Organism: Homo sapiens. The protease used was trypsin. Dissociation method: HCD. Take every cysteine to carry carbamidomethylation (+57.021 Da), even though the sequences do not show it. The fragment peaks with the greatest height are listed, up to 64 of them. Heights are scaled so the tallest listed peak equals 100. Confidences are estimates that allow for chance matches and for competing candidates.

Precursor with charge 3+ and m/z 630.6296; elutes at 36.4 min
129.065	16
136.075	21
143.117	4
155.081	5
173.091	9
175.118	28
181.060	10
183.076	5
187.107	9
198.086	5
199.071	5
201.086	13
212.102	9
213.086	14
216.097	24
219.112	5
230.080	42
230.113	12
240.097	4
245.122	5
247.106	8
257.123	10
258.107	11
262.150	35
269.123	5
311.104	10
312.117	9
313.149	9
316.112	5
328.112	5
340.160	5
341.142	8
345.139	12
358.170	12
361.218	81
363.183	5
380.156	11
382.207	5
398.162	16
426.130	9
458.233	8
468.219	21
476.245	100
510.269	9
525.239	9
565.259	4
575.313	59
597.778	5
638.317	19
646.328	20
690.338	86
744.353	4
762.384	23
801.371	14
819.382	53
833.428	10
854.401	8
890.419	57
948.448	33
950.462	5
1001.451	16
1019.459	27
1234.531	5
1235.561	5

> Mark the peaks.
- 175.118: y1
- 262.150: y2
- 361.218: y3
- 476.245: y4
- 575.313: y5
- 690.338: y6
- 819.382: y7
- 890.419: y8
- 1019.459: y9
- 129.065: b2
- 257.123: b3
- 358.170: b4
- 245.122: y2-NH3
- 458.233: y4-H2O
- 230.113: y4-NH3^2
- 801.371: y7-H2O
- 1001.451: y9-H2O
- 565.259: y10-H2O^2
- 240.097: b3-NH3
- 340.160: b4-H2O
- 341.142: b4-NH3
- 398.162: b5-NH3
- 468.219: b6-H2O
- 525.239: b7-H2O
- 638.317: b8-H2O
- 854.401: b10-NH3
- 173.091: internal EA-CO
- 183.076: internal EA-H2O
- 187.107: internal VS
- 198.086: internal SQ-H2O
- 201.086: internal EA
- 216.097: internal SQ
- 258.107: internal QE
- 316.112: internal AED
- 345.139: internal SQE

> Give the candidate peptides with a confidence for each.
GAQTGAGLSQEAEDVDVSR 99%

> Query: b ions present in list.
b2, b3 and b4.

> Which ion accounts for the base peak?
The ion y4 gives the peak at m/z 476.245; it corresponds to the last 4 residues (DVSR), charge 1+.